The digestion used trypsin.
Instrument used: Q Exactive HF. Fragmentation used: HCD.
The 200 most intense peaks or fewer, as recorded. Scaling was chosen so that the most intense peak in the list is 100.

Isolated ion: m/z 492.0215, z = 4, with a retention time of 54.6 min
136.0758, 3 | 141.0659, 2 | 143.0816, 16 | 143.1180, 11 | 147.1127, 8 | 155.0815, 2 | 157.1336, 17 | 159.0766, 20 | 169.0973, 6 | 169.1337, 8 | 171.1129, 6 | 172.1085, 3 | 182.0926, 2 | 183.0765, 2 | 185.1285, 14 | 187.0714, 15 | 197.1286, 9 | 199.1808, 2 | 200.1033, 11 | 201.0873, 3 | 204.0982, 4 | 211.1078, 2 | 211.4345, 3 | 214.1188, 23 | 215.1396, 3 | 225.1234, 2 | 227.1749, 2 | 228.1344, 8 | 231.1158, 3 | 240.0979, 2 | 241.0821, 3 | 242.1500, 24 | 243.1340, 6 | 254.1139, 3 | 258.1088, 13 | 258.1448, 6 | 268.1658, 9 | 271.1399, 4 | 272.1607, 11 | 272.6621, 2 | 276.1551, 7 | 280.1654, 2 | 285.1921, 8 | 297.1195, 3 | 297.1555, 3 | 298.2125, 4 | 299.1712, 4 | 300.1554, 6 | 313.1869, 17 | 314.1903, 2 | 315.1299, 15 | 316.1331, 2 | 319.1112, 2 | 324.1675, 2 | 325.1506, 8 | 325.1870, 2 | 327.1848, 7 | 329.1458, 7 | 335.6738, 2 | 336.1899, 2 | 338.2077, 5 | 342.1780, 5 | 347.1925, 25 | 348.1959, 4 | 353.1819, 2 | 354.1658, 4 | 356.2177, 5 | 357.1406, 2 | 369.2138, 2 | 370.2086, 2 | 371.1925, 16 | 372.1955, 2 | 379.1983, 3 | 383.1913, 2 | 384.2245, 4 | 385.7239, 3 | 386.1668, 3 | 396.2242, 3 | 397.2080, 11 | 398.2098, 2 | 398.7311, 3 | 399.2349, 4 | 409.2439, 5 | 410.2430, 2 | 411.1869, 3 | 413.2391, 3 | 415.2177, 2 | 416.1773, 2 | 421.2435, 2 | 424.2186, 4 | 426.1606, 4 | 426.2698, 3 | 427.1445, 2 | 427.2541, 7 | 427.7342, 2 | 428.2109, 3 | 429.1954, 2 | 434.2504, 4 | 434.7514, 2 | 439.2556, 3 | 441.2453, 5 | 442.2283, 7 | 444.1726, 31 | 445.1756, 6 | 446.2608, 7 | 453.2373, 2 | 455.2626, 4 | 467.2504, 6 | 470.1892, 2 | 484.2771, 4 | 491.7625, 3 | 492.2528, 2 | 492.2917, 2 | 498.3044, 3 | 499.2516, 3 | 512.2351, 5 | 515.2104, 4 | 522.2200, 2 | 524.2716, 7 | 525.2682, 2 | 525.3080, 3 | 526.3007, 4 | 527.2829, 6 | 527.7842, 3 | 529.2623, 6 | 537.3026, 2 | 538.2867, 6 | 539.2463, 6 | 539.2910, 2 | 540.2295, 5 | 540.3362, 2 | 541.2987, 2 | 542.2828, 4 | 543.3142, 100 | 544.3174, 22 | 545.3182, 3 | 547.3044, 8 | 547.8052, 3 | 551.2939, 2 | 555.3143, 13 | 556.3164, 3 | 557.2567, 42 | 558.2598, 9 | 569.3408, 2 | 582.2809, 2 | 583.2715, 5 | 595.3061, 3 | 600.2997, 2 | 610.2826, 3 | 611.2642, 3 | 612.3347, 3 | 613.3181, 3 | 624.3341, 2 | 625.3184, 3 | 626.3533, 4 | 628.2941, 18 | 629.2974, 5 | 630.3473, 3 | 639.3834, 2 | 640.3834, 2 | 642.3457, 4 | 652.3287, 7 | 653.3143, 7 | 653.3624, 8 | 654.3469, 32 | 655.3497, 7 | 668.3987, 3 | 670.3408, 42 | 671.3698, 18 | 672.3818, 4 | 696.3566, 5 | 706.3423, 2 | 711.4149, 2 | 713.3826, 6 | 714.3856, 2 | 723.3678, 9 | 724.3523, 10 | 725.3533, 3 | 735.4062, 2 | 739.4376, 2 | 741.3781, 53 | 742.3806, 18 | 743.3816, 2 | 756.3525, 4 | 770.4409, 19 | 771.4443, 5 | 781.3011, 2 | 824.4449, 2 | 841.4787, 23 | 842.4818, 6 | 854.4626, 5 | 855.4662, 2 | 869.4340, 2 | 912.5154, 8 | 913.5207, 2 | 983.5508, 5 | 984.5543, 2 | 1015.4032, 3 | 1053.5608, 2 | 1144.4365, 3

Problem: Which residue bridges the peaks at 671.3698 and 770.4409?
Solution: The spacing of 99.0711 matches valine (V), whose residue mass is 99.0684.

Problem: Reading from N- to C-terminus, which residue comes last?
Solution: Residue: lysine (K).

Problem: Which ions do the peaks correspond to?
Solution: 147.1127 = y1, 276.1551 = y2, 347.1925 = y3, 446.2608 = y4, 543.3142 = y5, 272.1607 = y5(2+), 671.3698 = y6, 336.1899 = y6(2+), 770.4409 = y7, 385.7239 = y7(2+), 841.4787 = y8, 421.2435 = y8(2+), 912.5154 = y9, 983.5508 = y10, 187.0714 = b2, 315.1299 = b3, 444.1726 = b4, 557.2567 = b5, 670.3408 = b6, 741.3781 = b7, 854.4626 = b8, 1053.5608 = b10, 258.1448 = y2-H2O, 525.3080 = y5-H2O, 653.3624 = y6-H2O, 654.3469 = y6-NH3, 327.1848 = y6-H2O(2+), 824.4449 = y8-NH3, 547.3044 = y11-H2O(2+), 297.1195 = b3-H2O, 426.1606 = b4-H2O, 427.1445 = b4-NH3, 539.2463 = b5-H2O, 540.2295 = b5-NH3, 652.3287 = b6-H2O, 653.3143 = b6-NH3, 723.3678 = b7-H2O, 724.3523 = b7-NH3, 159.0766 = a2, 416.1773 = a4, 529.2623 = a5, 642.3457 = a6, 713.3826 = a7, 143.0816 = AA internal, 143.1180 = AV-CO internal, 157.1336 = LA-CO internal, 169.1337 = PV-CO internal, 171.1129 = AV internal, 172.1085 = AQ-CO internal, 183.0765 = AE-H2O internal, 185.1285 = LA internal, 197.1286 = PV internal, 199.1808 = LL-CO internal, 200.1033 = AQ internal, 201.0873 = AE internal, 214.1188 = AAA internal, 215.1396 = EL-CO internal, 225.1234 = EL-H2O internal, 227.1749 = LL internal, 228.1344 = VQ internal, 240.0979 = QE-H2O internal, 242.1500 = IQ internal, 243.1340 = EL internal, 258.1088 = QE internal, 268.1658 = PVA internal, 271.1399 = QAA internal, 298.2125 = LLA internal, 299.1712 = AVQ internal, 300.1554 = VAE internal, 313.1869 = AIQ internal, 325.1870 = VQP internal, 329.1458 = AQE internal, 338.2077 = ELL-H2O internal, 342.1780 = QAAA internal, 353.1819 = QEL-H2O internal, 356.2177 = ELL internal, 370.2086 = AAVQ internal, 371.1925 = QEL internal, 384.2245 = AIQA internal, 396.2242 = AVQP internal, 397.2080 = PVAE internal, 426.2698 = LAIQ internal, 427.2541 = ELLA internal, 442.2283 = AQEL internal, 484.2771 = QELL internal, 272.6621 = y5(2+) 13C, 314.1903 = AIQ internal 13C, 316.1331 = b3 13C, 348.1959 = y3 13C, 372.1955 = QEL internal 13C, 398.2098 = PVAE internal 13C, 445.1756 = b4 13C, 544.3174 = y5 13C, 545.3182 = y5 13C2, 547.8052 = y11-H2O(2+) 13C, 558.2598 = b5 13C, 655.3497 = y6-NH3 13C, 714.3856 = a7 13C, 725.3533 = b7-NH3 13C, 742.3806 = b7 13C, 743.3816 = b7 13C2, 771.4443 = y7 13C, 842.4818 = y8 13C, 855.4662 = b8 13C, 913.5207 = y9 13C, 984.5543 = y10 13C

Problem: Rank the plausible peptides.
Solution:
  DAQELLAIQAAAVQPVAEK, probability 0.99

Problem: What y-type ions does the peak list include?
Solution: y1, y2, y3, y4, y5, y6, y7, y8, y9 and y10.

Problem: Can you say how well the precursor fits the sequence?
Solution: By calculation the m/z is 492.0217, which means an error of -0.5 ppm.

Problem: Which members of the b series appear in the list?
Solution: b2, b3, b4, b5, b6, b7, b8 and b10.

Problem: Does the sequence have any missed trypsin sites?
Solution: No missed cleavages.